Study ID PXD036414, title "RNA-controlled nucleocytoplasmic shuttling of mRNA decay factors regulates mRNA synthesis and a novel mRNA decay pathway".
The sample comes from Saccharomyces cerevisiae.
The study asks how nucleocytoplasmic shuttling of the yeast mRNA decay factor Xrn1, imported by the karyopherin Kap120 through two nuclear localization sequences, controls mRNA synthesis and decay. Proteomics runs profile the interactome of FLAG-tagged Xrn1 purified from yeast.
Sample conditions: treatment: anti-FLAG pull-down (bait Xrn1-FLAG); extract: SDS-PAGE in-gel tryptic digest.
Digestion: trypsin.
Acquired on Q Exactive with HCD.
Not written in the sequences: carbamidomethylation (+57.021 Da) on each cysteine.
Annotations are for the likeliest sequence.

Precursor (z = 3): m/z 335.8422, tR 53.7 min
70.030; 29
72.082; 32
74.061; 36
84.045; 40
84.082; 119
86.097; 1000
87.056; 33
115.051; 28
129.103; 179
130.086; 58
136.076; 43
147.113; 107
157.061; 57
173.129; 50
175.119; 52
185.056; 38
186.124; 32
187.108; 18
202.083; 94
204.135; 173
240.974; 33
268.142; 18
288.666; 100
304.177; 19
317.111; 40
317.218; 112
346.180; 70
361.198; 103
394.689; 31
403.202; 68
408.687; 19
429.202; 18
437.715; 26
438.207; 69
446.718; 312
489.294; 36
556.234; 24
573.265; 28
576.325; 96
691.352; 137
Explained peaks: 84.082 -> imm. K-NH3 | 86.097 -> imm. L/I | 87.056 -> imm. N | 173.129 -> a2 | 175.119 -> y1 | 202.083 -> SN internal | 288.666 -> y4++ | 317.111 -> SND internal | 346.180 -> y5++ | 361.198 -> y2 | 394.689 -> y6-NH3++ | 403.202 -> y6++ | 437.715 -> y7-H2O++ | 438.207 -> y7-NH3++ | 446.718 -> y7++ | 489.294 -> y3 | 576.325 -> y4 | 691.352 -> y5
Best hit: ISNDSKWR - very strong, 99%
Modified residues: none | Formula: C43H68N14O14 | Calculated monoisotopic mass: 1004.5039 Da | Matched intensity: 68% | Bonds covered: 7 of 7 | From protein: 5'-3' exoribonuclease 1 (XRN1, P22147) | Residues: 155-162 | Measured neutral mass: 1004.505 Da | Order not shown by the fragments: none